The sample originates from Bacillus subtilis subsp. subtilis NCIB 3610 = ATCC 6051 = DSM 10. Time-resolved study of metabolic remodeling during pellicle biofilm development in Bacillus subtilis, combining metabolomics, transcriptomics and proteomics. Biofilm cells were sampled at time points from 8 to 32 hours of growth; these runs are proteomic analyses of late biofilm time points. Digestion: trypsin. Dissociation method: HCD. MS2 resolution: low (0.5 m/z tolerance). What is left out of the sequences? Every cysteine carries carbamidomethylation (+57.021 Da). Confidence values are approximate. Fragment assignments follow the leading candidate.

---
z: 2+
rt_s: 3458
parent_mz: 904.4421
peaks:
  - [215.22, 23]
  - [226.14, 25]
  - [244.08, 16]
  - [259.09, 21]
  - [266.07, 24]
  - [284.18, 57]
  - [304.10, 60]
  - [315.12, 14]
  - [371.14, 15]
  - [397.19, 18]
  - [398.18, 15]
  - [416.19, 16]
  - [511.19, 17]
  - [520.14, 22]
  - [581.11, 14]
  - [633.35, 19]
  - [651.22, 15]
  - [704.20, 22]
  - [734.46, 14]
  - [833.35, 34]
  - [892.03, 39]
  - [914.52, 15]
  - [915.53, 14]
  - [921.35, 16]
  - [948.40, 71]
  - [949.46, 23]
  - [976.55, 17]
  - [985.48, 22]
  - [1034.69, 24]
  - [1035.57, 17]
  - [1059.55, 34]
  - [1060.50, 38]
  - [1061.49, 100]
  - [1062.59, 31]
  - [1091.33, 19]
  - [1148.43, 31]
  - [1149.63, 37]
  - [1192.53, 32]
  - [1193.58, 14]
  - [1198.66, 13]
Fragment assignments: [(215.22, "b2"), (284.18, "b3-H2O"), (304.10, "y2"), (397.19, "b4-H2O"), (520.14, "y4"), (633.35, "y5"), (704.20, "y6"), (833.35, "y7"), (948.40, "y8"), (949.46, "y8+i"), (1061.49, "y9"), (1062.59, "y9+i"), (1192.53, "y10"), (1193.58, "y10+i")]
Possible identities:
1. LTSLSNMIDEALTDER (99%)
Cleavages seen: 9 of 15
Organism: Bacillus subtilis